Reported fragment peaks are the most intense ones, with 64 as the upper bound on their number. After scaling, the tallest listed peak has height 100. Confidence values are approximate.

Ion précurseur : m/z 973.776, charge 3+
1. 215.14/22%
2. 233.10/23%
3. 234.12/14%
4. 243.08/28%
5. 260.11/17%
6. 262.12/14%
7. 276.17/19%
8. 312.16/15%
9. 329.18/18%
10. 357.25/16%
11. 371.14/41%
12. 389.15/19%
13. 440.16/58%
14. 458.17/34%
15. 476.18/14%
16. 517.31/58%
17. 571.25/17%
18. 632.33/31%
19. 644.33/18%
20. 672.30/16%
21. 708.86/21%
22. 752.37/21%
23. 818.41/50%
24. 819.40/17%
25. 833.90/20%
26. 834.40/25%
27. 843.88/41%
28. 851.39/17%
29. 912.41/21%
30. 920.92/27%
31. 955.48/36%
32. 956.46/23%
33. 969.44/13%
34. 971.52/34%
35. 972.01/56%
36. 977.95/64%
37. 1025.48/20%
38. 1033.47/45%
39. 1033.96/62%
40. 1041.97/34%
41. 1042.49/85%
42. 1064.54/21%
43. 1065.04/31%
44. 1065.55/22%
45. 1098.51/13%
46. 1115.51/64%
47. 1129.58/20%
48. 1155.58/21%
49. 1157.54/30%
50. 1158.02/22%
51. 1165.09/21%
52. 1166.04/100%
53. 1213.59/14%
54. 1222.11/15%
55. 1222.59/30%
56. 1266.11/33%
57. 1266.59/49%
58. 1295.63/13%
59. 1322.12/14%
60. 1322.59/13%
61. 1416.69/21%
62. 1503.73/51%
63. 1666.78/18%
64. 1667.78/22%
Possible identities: {"EMQSLTFQNC(+71.04)YSGGFLSHWDQLTR": "99%"}
Molecular formula: C128H187N35O40S2; Monoisotopic mass: 2918.3116 Da; Matched intensity: 67%; Cleavages seen: 17 of 23; Order not fixed by the main ion series: E1-Q3, G13-F15, Q21-L22, T23-R24
Explained peaks: 215.14 int LT, 233.10 a2, 243.08 b2-H2O, 260.11 int MQ, 262.12 int GGF, 276.17 y2, 329.18 int QSL, 371.14 b3-H2O, 389.15 b3, 458.17 b4-H2O, 476.18 b4, 517.31 y4, 571.25 b5-H2O, 632.33 y5, 672.30 b6-H2O, 708.86 y12++, 752.37 y13++, 818.41 y6, 833.90 y14++, 834.40 y14++ 13C, 912.41 y15-NH3++, 920.92 y15++, 955.48 y7, 969.44 y16-NH3++, 977.95 y16++, 1025.48 y8-NH3, 1033.47 y17-NH3++, 1041.97 y17++, 1042.49 y8, 1115.51 y18++, 1155.58 y9, 1157.54 y19-NH3++, 1166.04 y19++, 1213.59 y20-H2O++, 1222.59 y20++, 1266.11 y21++, 1322.59 b22++, 1416.69 y12, 1503.73 y13, 1666.78 y14, 1667.78 y14 13C

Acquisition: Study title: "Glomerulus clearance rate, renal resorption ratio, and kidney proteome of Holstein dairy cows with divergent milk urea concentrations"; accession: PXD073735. Biological source: Bos taurus. Conditions of this sample: strain: German Holstein; material: kidney cortex and medulla; medium: total mixed ration, 15% crude protein. The peptides result from digestion with trypsin. Note that the instrument was Q Exactive HF.